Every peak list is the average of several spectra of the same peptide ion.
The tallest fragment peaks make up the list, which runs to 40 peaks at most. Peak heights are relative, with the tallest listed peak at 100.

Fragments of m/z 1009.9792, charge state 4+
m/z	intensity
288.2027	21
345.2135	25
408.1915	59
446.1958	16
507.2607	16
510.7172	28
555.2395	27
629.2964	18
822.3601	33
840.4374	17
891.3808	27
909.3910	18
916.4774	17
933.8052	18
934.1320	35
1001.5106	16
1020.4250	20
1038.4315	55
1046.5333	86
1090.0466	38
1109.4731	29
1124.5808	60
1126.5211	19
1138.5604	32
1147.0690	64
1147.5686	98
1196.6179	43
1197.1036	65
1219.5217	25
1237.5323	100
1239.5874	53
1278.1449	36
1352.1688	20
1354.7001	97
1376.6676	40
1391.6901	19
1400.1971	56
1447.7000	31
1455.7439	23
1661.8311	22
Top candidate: YPTAGSSSASEAQPFYVN(deam)SPYGITLAHN(deam)GNLTNAHELR
Certainty: high
Mods: deamidation on N18 and deamidation on N28; Molecular formula: C177H262N48O61; Order not fixed by the main ion series: Y1-A9, F15-Y16, P20-Y21, G22-I23, T24-L25, G29-L31, T32-E36, L37-R38
Interpreted peaks: 288.2027 [y2] | 840.4374 [y7] | 1124.5808 [y10] | 1239.5874 [y11] | 1376.6676 [y12] | 1447.7000 [y13] | 1661.8311 [y15] | 916.4774 [y17++] | 1046.5333 [y19++] | 1090.0466 [y20++] | 1147.5686 [y21++] | 1197.1036 [y22++] | 1352.1688 [y24++] | 934.1320 [y25+++] | 822.3601 [b9] | 909.3910 [b10] | 1038.4315 [b11] | 1109.4731 [b12] | 1237.5323 [b13] | 1138.5604 [y21-H2O++] | 1391.6901 [y25-H2O++] | 891.3808 [b10-H2O] | 1020.4250 [b11-H2O] | 1219.5217 [b13-H2O] | 408.1915 [internal-PFY] | 507.2607 [internal-PFYV]

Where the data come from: Taxon: Escherichia coli. MS2 fragmentation method: HCD.